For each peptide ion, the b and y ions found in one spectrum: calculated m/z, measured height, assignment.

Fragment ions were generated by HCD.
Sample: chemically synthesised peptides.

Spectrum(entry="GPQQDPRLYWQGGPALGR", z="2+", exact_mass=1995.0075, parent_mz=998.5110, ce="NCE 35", MZ=[155.08,175.12,232.14,283.14,345.22,411.20,513.31,526.23,570.34,627.36,685.34,687.38,735.90,742.36,755.42,779.38,790.88,826.40,857.44,892.46,921.47,941.50,1055.53,1104.56,1217.64,1241.61,1369.66,1426.69,1470.80,1483.71,1821.90], abundance=[1,3,1,1,1,1,1,1,1,2,1,1,100,1,2,1,1,1,1,1,1,2,1,2,3,1,1,1,1,1,1], ann=["b(2)","y(1)","y(2)","b(3)","y(3)","b(4)","y(5)","b(5)","y(6)","y(7)","b(11)^2","y(12)^2","y(13)^2","b(13)^2","y(8)","b(7)","b(14)^2","b(15)^2","y(15)^2","b(8)","y(16)^2","y(9)","b(9)","y(10)","y(11)","b(10)","b(11)","b(12)","y(13)","b(13)","b(17)"])

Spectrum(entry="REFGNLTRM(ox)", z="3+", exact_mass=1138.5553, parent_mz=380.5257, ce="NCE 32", MZ=[166.05,245.62,286.15,322.15,423.20,433.22,490.24,536.29,604.28,650.33,818.42], abundance=[23,2,100,45,97,71,85,20,91,5,3], ann=["y(1)","b(4)^2","b(2)","y(2)","y(3)","b(3)","b(4)","y(4)","b(5)","y(5)","b(7)"])

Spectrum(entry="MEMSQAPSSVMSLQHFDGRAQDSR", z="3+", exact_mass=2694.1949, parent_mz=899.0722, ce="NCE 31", MZ=[175.12,261.09,262.15,392.13,479.16,678.26,758.87,789.40,824.39,917.44,960.95,1009.48,1045.00,1109.03,1152.54,1218.06], abundance=[13,76,100,12,5,5,8,30,9,6,5,94,19,8,18,9], ann=["y(1)","b(2)","y(2)","b(3)","b(4)","b(6)","y(13)^2","y(7)","y(14)^2","y(16)^2","y(17)^2","y(18)^2","y(19)^2","y(20)^2","y(21)^2","y(22)^2"])

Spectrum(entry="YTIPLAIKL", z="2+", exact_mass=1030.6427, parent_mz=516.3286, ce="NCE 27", MZ=[132.10,260.20,265.12,327.73,373.28,378.20,384.27,444.32,475.26,557.40,654.45,659.38,767.54,772.46,868.59,900.56], abundance=[2,11,28,13,3,2,11,4,1,3,100,2,29,1,11,1], ann=["y(1)","y(2)","b(2)","y(6)^2","y(3)","b(3)","y(7)^2","y(4)","b(4)","y(5)","y(6)","b(6)","y(7)","b(7)","y(8)","b(8)"])

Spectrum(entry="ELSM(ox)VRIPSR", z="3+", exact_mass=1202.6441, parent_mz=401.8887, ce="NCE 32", MZ=[175.12,180.11,243.13,262.15,314.70,359.20,364.23,437.75,471.76,472.29,481.27,537.81], abundance=[47,4,3,42,15,47,45,20,1,17,100,5], ann=["y(1)","y(3)^2","b(2)","y(2)","y(5)^2","y(3)","y(6)^2","y(7)^2","b(8)^2","y(4)","y(8)^2","y(9)^2"])

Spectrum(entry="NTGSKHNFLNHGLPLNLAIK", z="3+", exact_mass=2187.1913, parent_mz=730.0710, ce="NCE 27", MZ=[147.11,216.10,260.20,538.33,557.28,625.80,654.32,710.86,768.50,850.98,872.95,938.60,965.01,987.06], abundance=[74,33,59,44,39,53,65,85,94,86,93,45,100,70], ann=["y(1)","b(2)","y(2)","y(10)^2","b(10)^2","b(11)^2","b(12)^2","b(13)^2","y(7)","y(15)^2","b(16)^2","y(9)","b(18)^2","y(18)^2"])